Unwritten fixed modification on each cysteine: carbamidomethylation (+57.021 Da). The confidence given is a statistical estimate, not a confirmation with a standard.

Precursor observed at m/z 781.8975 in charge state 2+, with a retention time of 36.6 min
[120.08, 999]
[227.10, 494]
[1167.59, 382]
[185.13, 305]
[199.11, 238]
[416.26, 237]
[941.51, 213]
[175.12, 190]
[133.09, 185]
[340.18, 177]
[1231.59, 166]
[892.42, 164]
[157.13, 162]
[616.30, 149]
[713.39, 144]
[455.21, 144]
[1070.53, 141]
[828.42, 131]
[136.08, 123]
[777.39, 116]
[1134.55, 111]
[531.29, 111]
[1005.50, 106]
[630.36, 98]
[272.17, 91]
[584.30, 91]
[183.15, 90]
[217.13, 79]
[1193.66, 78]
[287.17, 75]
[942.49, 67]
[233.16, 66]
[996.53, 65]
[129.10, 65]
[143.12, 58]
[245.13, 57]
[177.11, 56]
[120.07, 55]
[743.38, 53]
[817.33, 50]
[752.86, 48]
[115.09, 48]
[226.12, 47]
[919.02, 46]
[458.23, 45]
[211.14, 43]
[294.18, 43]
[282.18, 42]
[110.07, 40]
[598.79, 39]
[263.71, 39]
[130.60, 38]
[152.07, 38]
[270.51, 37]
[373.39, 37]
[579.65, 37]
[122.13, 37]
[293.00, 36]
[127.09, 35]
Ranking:
- LAFPELDM(+15.99)VDLQR - 0.99
Mods: oxidation on M8
Chemical formula: C69H111N17O22S
Theoretical neutral mass: 1561.7810 Da
Explained intensity: 69%
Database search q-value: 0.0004
Source protein: Haloacid dehalogenase-like hydrolase domain-containing 5 (Hdhd5, Q91WM2)
Location: 162-174
Measured neutral mass: 1561.780 Da
Order taken from the database: L1-A2, L11-Q12
Fragment ions: F immonium 120.08; a2 157.13; y1 175.12; b2 185.13; int. PE-CO 199.11; int. PE 227.10; int. PEL 340.18; y3 416.26; int. PELD 455.21; y4 531.29; y10-CH4SO++ 584.30; y10++ 616.30; y5 630.36; y6-CH4SO 713.39; y6 777.39; y7-CH4SO 828.42; y7 892.42; y8-CH4SO 941.51; y8 1005.50; y9 1134.55; y10-CH4SO 1167.59; y10 1231.59

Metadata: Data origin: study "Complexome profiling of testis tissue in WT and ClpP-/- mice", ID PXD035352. Source organism: Mus musculus. Recorded for this sample: run type: fraction series; material: testis mitochondria; genotype: ClpP knockout; extract: digitonin-solubilised mitochondrial complexes, blue native gel slice. Digest: trypsin. MS/MS on Q Exactive, fragmentation by HCD.